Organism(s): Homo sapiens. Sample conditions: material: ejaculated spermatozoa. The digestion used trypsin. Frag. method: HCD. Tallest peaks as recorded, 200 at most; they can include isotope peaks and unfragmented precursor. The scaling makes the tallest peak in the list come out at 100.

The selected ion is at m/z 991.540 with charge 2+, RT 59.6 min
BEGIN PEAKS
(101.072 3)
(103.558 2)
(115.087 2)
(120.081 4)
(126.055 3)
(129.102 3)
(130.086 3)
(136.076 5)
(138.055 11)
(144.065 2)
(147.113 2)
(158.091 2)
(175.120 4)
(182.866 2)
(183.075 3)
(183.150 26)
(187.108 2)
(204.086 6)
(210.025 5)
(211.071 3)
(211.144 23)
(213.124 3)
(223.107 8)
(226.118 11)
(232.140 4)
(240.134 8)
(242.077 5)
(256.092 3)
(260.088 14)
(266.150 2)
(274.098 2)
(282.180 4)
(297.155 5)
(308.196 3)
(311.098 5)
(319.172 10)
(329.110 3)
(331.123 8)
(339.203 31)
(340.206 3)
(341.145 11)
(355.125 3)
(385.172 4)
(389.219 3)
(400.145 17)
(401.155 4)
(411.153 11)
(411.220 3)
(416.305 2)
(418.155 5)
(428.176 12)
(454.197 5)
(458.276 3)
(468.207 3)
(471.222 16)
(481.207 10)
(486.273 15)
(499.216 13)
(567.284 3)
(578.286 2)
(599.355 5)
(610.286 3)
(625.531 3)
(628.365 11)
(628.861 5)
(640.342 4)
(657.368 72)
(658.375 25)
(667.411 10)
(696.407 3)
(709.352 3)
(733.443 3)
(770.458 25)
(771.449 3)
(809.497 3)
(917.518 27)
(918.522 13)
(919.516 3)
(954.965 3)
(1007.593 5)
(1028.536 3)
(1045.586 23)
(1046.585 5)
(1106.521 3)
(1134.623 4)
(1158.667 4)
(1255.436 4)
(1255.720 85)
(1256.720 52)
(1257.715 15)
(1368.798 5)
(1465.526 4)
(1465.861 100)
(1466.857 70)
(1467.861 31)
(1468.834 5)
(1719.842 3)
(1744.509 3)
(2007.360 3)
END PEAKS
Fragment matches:
* 175.120 = y1
* 232.140 = y2
* 319.172 = y3
* 657.368 = y6
* 770.458 = y7
* 917.518 = y8
* 1045.586 = y9
* 1158.667 = y10
* 1255.720 = y11
* 628.365 = y11^2+
* 1368.798 = y12
* 1465.861 = y13
* 733.443 = y13^2+
* 274.098 = b3
* 331.123 = b4
* 418.155 = b5
* 158.091 = y1-17
* 640.342 = y6-17
* 1028.536 = y9-17
* 256.092 = b3-18
* 400.145 = b5-18
* 499.216 = b6-18
* 709.352 = b8-18
* 183.150 = PL-28 internal
* 187.108 = SV internal
* 211.144 = PL internal
* 242.077 = SDG-18 internal
* 260.088 = SDG internal
* 308.196 = PLP internal
* 339.203 = PLQ internal
* 389.219 = LQF internal
* 486.273 = PLQF internal
* 599.355 = PLQFL internal
* 696.407 = PLPLQF internal
* 101.072 = imm Q
* 120.081 = imm F
* 340.206 = PLQ internal 13C
* 658.375 = y6 13C
* 918.522 = y8 13C
* 1046.585 = y9 13C
* 1256.720 = y11 13C
* 1257.715 = y11 13C2
* 1466.857 = y13 13C
* 1467.861 = y13 13C2
Proposed peptide: ASDGSVPLPLQFLPLQSGR
Confidence: near certain, 99%
Formula: C89H144N24O27
Matched intensity: 75%
Bond coverage: 14 of 18
Protein: Cilia- and flagella-associated protein 47 (CFAP47, Q6ZTR5)
Precursor neutral mass: 1981.065 Da
Order taken from the database: A1-D3, P14-Q16